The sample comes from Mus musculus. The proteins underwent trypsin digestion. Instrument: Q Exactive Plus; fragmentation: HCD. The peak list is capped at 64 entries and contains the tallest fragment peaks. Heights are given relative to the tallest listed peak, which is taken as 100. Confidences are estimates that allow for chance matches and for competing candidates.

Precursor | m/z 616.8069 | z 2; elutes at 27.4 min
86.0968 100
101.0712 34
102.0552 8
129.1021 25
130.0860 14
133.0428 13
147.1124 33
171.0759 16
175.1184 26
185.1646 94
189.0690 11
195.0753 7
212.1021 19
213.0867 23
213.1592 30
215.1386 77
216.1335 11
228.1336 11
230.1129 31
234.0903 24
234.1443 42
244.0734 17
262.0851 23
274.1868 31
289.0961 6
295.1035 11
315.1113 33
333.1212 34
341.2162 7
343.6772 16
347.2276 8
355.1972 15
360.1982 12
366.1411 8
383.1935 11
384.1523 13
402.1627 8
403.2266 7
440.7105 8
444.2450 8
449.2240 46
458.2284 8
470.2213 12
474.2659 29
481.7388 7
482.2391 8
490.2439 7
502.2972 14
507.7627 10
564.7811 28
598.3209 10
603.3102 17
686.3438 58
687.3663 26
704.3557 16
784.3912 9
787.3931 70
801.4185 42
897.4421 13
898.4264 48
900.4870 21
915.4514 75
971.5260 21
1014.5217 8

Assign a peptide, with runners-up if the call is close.
C[+57.0215]TAVNGQGQAVK - 0.99

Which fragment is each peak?
y8+ = 801.42, imm(Q) = 101.07, b3+ = 333.12, b3-H2O+ = 315.11, y1+ = 147.11, y1-H2O+ = 129.10, a2+ = 234.09, b2+ = 262.09, y9+ = 900.49, y10+ = 971.53, b2-H2O+ = 244.07, y1-NH3+ = 130.09, y5+ = 502.30, a1+ = 133.04, y8-NH3+ = 784.39

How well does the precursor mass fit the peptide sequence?
The m/z should be 616.8062 in theory, so the error is +1.1 ppm.